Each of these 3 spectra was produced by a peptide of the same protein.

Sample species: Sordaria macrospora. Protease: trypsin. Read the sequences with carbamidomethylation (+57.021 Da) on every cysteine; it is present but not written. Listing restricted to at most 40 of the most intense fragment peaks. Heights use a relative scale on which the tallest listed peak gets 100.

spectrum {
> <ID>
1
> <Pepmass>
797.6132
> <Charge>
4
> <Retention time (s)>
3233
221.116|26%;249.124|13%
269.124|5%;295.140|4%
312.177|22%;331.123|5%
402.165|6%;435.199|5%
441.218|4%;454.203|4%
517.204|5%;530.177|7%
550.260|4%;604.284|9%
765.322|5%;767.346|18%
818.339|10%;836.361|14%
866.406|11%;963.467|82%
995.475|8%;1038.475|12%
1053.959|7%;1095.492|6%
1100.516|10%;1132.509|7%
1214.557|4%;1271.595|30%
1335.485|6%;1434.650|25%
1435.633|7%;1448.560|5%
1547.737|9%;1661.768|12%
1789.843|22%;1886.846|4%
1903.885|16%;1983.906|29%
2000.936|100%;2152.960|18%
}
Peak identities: 312.18 (y2 +HR), 441.22 (y3 +E), 221.12 (y3^2), 604.28 (y4 +Y), 767.35 (y5 +Y), 866.41 (y6 +V), 963.47 (y7 +P), 1100.52 (y8 +H), 1214.56 (y9 +N), 1271.60 (y10 +G), 1434.65 (y11 +Y), 1547.74 (y12 +L), 1661.77 (y13 +N), 1789.84 (y15 +GA), 1903.89 (y16 +N), 2000.94 (y17 +P), 249.12 (b2 +TF), 435.20 (b3 +W), 765.32 (b6 +SQD), 836.36 (b7 +A), 1886.85 (y16-NH3), 1983.91 (y17-NH3), 818.34 (b7-H2O), 269.12 (int. PNG), 331.12 (int. SQD), 454.20 (int. PNGAN), 517.20 (int. WSQD)
Possible identities:
1. TFWSQDAYSTPNGANLYGNHPVYYEHR [near certain]

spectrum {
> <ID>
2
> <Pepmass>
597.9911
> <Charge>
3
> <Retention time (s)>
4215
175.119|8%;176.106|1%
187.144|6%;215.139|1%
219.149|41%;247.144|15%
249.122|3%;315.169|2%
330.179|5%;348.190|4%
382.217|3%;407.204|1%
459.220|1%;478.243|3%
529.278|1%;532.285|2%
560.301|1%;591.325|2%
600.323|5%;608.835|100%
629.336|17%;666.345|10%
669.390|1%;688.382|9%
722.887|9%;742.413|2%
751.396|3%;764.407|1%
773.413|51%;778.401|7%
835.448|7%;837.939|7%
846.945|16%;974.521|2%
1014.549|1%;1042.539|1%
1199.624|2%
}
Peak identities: 175.12 (y1 +R), 407.20 (y3 +TM), 478.24 (y4 +A), 591.33 (y5 +L), 688.38 (y6 +P), 835.45 (y7 +F), 560.30 (y9^2 +QR), 608.84 (y10^2 +P), 666.35 (y11^2 +D), 722.89 (y12^2 +L), 773.41 (y13^2 +T), 846.95 (y14^2 +F), 247.14 (b2 +VF), 348.19 (b3 +T), 974.52 (y8-NH3), 1199.62 (y10-NH3), 600.32 (y10-NH3^2), 764.41 (y13-H2O^2), 837.94 (y14-H2O^2), 330.18 (b3-H2O), 219.15 (a2), 187.14 (int. TL-CO), 215.14 (int. TL), 249.12 (int. FT), 382.22 (int. PQR)
Possible identities:
1. VFTLDPQRFPLATMR [near certain]

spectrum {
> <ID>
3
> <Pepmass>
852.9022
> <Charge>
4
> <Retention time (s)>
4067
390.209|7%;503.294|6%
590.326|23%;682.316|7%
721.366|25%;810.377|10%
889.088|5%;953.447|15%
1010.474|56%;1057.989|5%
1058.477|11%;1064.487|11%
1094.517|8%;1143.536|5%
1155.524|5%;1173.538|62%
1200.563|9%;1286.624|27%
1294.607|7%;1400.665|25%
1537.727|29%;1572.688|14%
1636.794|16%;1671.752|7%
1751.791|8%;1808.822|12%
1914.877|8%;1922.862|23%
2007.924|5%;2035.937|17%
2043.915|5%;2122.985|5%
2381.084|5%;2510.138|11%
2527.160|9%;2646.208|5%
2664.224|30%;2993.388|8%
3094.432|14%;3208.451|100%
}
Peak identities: 390.21 (y3 +QSR), 503.29 (y4 +I), 590.33 (y5 +S), 721.37 (y6 +M), 953.45 (y8 +TM), 1173.54 (y10 +YG), 1286.62 (y11 +L), 1400.67 (y12 +N), 1537.73 (y13 +H), 1636.79 (y14 +V), 1914.88 (y16 +YD), 2043.92 (y17 +E), 1057.99 (y18^2 +A), 2527.16 (y22), 2664.22 (y23 +H), 2993.39 (y26 +DTI), 3094.43 (y27 +T), 3208.45 (y28 +N), 2122.99 (b19), 1155.52 (y10-H2O), 810.38 (y14-NH3^2), 2510.14 (y22-NH3), 2646.21 (y23-H2O), 2381.08 (b21-H2O)
Possible identities:
1. TVNTDTIHQNGLAEYDVHNLYGTMMSIQSR [near certain]

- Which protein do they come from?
  Probable alpha/beta-glucosidase agdC (SMACR_08332, A0A8S8ZNX0).

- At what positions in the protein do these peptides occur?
  TFWSQDAYSTPNGANLYGNHPVYYEHR (188-214), VFTLDPQRFPLATMR (328-342), TVNTDTIHQNGLAEYDVHNLYGTMMSIQSR (558-587).

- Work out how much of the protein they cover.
  Sequence coverage: 72/914 residues, 8%.